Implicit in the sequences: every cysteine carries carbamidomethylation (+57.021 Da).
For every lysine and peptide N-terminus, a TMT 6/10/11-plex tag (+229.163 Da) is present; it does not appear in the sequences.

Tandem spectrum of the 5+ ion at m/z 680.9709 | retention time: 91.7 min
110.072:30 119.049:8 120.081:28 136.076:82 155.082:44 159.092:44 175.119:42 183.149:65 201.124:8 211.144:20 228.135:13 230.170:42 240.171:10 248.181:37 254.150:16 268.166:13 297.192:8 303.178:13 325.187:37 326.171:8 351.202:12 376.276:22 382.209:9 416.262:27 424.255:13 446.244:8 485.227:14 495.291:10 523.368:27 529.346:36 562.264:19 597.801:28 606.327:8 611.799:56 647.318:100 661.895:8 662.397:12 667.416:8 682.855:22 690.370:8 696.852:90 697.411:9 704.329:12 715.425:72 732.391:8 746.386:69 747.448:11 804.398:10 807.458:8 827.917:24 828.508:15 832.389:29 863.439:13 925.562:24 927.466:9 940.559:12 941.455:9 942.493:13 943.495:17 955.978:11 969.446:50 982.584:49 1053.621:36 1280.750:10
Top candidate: TDEEQHPGVAVVYAQGPINLAGPIWLLQR
P(correct): 99%
Modifications: only the fixed ones
Formula: C152[13C]4H243N40[15N]O44
Calculated mass: 3399.8142 Da
Precursor mass error: +1.1 ppm
Matched intensity: 79%
From protein: Sulfate adenylyltransferase (sat, Q31RJ2)
Residues: 138-166
Species: Synechococcus elongatus
Stretches of unproven order: T1-D2, P7-G8, P17-I18, N19-L20
Interpreted peaks:
  110.07 H immonium
  136.08 Y immonium
  155.08 PG internal
  159.09 W immonium
  175.12 y1
  183.15 PI-CO internal
  211.14 PI internal
  228.14 IN internal
  230.17 whole tag
  254.15 PGV internal
  268.17 GPI internal
  303.18 y2
  325.19 PIN internal
  382.21 GPIN internal
  416.26 y3
  424.26 PGVAV internal
  446.24 b2
  485.23 b6^2
  529.35 y4
  562.26 b8^2
  611.80 b9^2
  647.32 b10^2
  696.85 b11^2
  704.33 b4
  715.43 y5
  746.39 b12^2
  804.40 a5
  827.92 b13^2
  828.51 y6
  832.39 b5
  863.44 b14^2
  925.56 y7
  927.47 b15^2
  941.46 a6
  955.98 b16^2
  969.45 b6
  982.58 y8
  1053.62 y9
  1280.75 y11

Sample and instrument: The sample was prepared from Synechococcus elongatus PCC 7942 = FACHB-805. Experimental condition: strain: PCC 7942; method: TMT labelling, nanoLC-MS/MS Q Exactive HF-X, HCD DDA; mixed conditions: uninduced, 2 h induced, 4 h induced degron system (3 replicates each). Proteins were digested with trypsin.